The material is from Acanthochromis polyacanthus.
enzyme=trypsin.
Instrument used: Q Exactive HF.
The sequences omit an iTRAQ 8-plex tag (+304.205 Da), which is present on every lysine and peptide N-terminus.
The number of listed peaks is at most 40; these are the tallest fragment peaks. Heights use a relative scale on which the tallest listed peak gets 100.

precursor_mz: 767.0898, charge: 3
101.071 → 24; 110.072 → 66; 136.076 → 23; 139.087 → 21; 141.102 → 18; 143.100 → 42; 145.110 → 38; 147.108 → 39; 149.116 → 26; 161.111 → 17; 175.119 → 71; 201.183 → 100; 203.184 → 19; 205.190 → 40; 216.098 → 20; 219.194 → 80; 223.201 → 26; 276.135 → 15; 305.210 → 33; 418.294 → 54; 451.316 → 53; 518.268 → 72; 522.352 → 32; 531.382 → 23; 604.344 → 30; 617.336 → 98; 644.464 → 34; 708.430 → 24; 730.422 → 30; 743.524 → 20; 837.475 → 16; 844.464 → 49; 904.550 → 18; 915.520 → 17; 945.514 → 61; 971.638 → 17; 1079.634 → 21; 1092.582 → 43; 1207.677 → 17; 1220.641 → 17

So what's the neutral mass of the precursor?
Neutral mass = 3 × (m/z − 1.00728) = 2298.248 Da.

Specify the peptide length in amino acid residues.
It has 17 residues.

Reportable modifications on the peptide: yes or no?
Nope.

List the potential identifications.
FRPNIFQFTNIVSNAAR, almost certain, 99%

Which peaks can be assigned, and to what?
y6 617.336, y5 518.268, y1 175.119, y9 945.514, y8 844.464, y10 1092.582, whole tag 305.210, y7 730.422, b7²⁺ 604.344, immonium Q 101.071, b6 1079.634, b7 1207.677, y11 1220.641

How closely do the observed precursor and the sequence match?
By calculation the m/z is 767.0919, which means an error of -2.8 ppm.